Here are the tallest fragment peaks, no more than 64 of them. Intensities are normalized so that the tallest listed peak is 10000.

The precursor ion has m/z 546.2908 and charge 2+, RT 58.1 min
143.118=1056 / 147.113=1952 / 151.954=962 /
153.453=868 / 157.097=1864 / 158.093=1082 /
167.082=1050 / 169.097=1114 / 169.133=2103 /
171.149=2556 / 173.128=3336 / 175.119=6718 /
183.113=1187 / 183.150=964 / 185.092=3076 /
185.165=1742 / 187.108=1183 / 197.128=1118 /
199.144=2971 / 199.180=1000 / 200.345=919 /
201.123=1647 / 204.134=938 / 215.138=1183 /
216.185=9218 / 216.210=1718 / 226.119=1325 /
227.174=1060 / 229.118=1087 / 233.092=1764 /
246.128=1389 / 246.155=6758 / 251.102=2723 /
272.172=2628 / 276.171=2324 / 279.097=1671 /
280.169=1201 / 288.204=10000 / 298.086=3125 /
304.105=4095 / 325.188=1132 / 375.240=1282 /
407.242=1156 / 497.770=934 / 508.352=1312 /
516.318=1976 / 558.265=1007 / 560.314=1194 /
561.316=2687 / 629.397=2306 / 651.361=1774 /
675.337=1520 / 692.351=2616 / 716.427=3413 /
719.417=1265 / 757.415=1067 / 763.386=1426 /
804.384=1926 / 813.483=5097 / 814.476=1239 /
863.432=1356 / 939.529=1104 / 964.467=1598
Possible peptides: {"YDPSLLDIR": "99%"}
Modified residues: none
Explained intensity: 29%
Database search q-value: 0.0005
From protein: Carbonic anhydrase-related protein (CA8, A4IFV2)
Order not shown by the fragments: Y1-D2, L6-D7
Ion assignments: y1 at 175.12, y2 at 288.20, y4 at 516.32, y5 at 629.40, y6 at 716.43, y7 at 813.48, y7(2+) at 407.24, b2 at 279.10, b7 at 804.38, y1-17 at 158.09, b5-18 at 558.27, a2 at 251.10

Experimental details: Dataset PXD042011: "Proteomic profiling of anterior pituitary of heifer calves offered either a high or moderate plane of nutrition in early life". Origin (species): Bos taurus. Experimental condition: material: anterior pituitary; time: 21 weeks of age. Digestion enzyme: trypsin. Fragmentation: HCD; instrument: Q Exactive HF.